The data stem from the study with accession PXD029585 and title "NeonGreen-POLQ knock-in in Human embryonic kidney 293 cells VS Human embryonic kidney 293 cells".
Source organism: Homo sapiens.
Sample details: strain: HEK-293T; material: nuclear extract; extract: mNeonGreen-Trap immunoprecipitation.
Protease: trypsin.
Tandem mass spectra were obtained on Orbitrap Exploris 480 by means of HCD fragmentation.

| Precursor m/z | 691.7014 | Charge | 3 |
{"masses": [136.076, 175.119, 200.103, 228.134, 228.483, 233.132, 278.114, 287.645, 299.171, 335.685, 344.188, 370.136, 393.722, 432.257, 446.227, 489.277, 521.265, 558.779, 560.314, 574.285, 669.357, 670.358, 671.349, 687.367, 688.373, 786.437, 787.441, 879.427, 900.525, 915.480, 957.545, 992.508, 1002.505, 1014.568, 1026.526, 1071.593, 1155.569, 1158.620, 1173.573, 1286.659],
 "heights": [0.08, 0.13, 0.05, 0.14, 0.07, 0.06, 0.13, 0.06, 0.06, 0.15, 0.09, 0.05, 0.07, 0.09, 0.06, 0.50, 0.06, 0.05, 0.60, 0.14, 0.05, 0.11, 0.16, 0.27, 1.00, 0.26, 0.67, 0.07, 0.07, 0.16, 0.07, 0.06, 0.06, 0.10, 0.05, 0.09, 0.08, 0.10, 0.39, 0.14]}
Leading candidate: SDKELEKLDDIVQHIYK, fairly high
Chemical formula: C92H149N23O31
Calculated monoisotopic mass: 2072.0790 Da
Intensity explained: 41%
Source protein: Sperm-associated antigen 5 (SPAG5, Q96R06)
Location: 1154-1170
Taxon: Homo sapiens
Residues whose order the peaks leave open: S1-D10, H14-K17
Annotation: 688.373 y5 | 787.441 y6 | 560.314 y4 | 671.349 y5-NH3 | 228.134 int VQ | 136.076 Imm-Y | 900.525 y7